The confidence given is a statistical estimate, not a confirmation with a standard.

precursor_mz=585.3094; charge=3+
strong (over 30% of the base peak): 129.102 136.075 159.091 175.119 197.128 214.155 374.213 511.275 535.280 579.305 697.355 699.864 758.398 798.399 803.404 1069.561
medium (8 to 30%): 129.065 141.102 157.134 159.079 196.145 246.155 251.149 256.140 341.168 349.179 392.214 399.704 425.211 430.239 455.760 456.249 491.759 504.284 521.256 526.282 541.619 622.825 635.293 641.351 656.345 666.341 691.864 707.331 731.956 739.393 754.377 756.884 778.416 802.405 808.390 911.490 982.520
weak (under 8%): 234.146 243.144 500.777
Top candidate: QINSK(gg)SALTWHQAR
Match confidence: 99%
PTMs: a diglycine remnant of ubiquitin on K5; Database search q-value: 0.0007; Neutral mass: 1752.906 Da; Cleavage: one end was not made by the enzyme
Interpreted peaks: 175.12 is y1 | 246.16 is y2 | 374.21 is y3 | 511.28 is y4 | 256.14 is y4²⁺ | 697.36 is y5 | 349.18 is y5²⁺ | 798.40 is y6 | 399.70 is y6²⁺ | 911.49 is y7 | 456.25 is y7²⁺ | 982.52 is y8 | 491.76 is y8²⁺ | 1069.56 is y9 | 535.28 is y9²⁺ | 656.35 is y10²⁺ | 699.86 is y11²⁺ | 756.88 is y12²⁺ | 526.28 is y9-H2O²⁺ | 425.21 is b4-H2O | 754.38 is b6-H2O | 214.16 is a2 | 579.31 is precursor-H2O³⁺ | 159.09 is imm W

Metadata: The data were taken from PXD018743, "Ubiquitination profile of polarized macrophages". The material is from Mus musculus. Urea lysis, DTT reduction, iodoacetamide alkylation, trypsin digestion, C18 desalting, K-ε-GG antibody enrichment (PTMScan); nanoLC on 30 cm C18 column, Q Exactive Plus data-dependent top 10, positive mode. Proteins were subjected to digestion with trypsin. Fragmentation mode: HCD.